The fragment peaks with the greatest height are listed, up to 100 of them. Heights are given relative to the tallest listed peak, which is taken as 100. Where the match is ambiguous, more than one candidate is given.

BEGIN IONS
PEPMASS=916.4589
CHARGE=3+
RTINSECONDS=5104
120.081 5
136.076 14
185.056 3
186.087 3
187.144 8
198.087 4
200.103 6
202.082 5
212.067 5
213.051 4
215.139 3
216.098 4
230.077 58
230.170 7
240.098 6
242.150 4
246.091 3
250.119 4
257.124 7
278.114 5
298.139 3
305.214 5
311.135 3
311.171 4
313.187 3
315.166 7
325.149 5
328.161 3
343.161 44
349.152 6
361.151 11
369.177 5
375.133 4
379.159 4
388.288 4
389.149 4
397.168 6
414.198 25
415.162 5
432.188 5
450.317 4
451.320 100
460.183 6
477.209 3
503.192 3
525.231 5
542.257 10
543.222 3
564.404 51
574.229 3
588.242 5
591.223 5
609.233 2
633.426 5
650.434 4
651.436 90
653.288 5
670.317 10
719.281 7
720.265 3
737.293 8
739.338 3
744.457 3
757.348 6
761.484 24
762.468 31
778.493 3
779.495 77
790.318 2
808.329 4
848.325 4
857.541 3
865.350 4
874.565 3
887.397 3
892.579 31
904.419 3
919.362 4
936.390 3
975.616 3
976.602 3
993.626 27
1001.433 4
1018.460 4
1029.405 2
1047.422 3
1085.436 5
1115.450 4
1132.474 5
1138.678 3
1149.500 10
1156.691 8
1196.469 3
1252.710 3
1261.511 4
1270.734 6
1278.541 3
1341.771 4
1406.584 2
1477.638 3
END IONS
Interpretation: DNLAQQSFNMEQANYTIQSLK(tmtpro) [near certain, 99%]
Mods: a TMTpro tag on K21
Molecular formula: C112[13C]7H188N30[15N]2O40S
Calculated monoisotopic mass: 2746.3557 Da
Mass error: -0.3 ppm
Intensity explained: 85%
Backbone bonds with an ion: 19 of 20
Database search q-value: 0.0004
Protein match: Charged multivesicular body protein 5 (Chmp5, Q4QQV8)
Species: Rattus norvegicus
Identified fragments: 451.320 (y1); 564.404 (y2); 651.436 (y3); 779.495 (y4); 892.579 (y5); 993.626 (y6); 1156.691 (y7); 1270.734 (y8); 1341.771 (y9); 230.077 (b2); 343.161 (b3); 414.198 (b4); 542.257 (b5); 670.317 (b6); 757.348 (b7); 904.419 (b8); 1018.460 (b9); 1149.500 (b10); 1278.541 (b11); 1477.638 (b13); 633.426 (y3-H2O); 761.484 (y4-H2O); 762.468 (y4-NH3); 874.565 (y5-H2O); 975.616 (y6-H2O); 976.602 (y6-NH3); 1138.678 (y7-H2O); 212.067 (b2-H2O); 213.051 (b2-NH3); 325.149 (b3-H2O); 397.168 (b4-NH3); 525.231 (b5-NH3); 653.288 (b6-NH3); 739.338 (b7-H2O); 887.397 (b8-NH3); 1001.433 (b9-NH3); 1132.474 (b10-NH3); 1261.511 (b11-NH3); 202.082 (a2); 315.166 (a3); 186.087 (internal AN); 187.144 (internal TI-CO); 198.087 (internal QS-H2O); 200.103 (internal AQ); 215.139 (internal TI); 216.098 (internal QS); 242.150 (internal IQ); 246.091 (internal NM); 250.119 (internal NY-CO); 257.124 (internal QQ); 278.114 (internal NY); 313.187 (internal LAQ); 328.161 (internal AQQ); 349.152 (internal SFN); 361.151 (internal NYT-H2O); 375.133 (internal NME); 379.159 (internal NYT); 389.149 (internal MEQ); 460.183 (internal MEQA); 477.209 (internal QSFN); 503.192 (internal NMEQ); 120.081 (immonium F); 136.076 (immonium Y); 305.214 (tag ion)

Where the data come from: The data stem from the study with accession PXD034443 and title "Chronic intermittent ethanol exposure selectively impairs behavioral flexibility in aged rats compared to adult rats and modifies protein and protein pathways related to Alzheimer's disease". Sample: Rattus norvegicus. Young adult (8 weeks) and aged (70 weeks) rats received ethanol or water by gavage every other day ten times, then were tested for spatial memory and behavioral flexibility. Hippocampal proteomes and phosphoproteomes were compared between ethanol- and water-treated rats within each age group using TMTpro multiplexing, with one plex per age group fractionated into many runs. Conditions of this sample: material: hippocampus; time: young adult (8 weeks old at start); tmt mix: ethanol gavage and water gavage rats; fraction: 21. Proteins were cut into peptides with trypsin. These spectra were measured on Q Exactive HF.